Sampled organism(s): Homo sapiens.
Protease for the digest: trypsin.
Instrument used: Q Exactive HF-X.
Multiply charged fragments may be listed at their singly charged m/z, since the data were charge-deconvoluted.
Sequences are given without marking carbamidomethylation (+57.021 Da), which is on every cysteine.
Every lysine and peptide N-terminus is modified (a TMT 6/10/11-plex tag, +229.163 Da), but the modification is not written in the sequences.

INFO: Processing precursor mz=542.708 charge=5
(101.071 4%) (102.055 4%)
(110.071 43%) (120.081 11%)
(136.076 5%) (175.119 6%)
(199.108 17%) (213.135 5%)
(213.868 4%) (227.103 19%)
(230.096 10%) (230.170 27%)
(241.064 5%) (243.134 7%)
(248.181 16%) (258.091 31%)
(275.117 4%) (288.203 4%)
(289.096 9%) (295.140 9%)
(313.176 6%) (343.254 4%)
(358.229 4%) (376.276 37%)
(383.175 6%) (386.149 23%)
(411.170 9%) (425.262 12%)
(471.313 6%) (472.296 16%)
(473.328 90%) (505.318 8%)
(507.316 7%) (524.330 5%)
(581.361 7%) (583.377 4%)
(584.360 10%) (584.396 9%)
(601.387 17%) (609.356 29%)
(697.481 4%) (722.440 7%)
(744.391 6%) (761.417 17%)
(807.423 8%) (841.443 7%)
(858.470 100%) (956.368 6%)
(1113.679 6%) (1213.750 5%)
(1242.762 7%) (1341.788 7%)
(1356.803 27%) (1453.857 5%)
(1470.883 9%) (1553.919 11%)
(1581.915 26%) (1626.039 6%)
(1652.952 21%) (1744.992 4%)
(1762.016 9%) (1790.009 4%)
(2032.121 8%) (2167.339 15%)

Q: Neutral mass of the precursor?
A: A neutral mass of 2708.504 Da follows from (m/z − 1.00728) × 5.

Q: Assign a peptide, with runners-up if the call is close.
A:
1) IEHLYKNPQAHIEGNMK [0.99]

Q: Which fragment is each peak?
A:
376.276: y1
507.316: y2
807.423: y5
343.254: b1
472.296: b2
609.356: b3
722.440: b4
1242.762: b6
1356.803: b7
1453.857: b8
1581.915: b9
1652.952: b10
1790.009: b11
2032.121: b13
581.361: a3
1553.919: a9
1762.016: a11
101.071: Imm-Q
102.055: Imm-E
110.071: Imm-H
136.076: Imm-Y
230.170: cleaved tag

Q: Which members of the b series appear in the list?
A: b1, b2, b3, b4, b6, b7, b8, b9, b10, b11 and b13.

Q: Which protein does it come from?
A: GDP-mannose 4,6 dehydratase (GMDS, O60547), residues 65 to 81.

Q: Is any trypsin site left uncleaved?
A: missed=1; after K6.

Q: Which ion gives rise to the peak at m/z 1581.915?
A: At m/z 1581.915 the ion is b9, which denotes the first 9 residues (IEHLYKNPQ), charge 1+.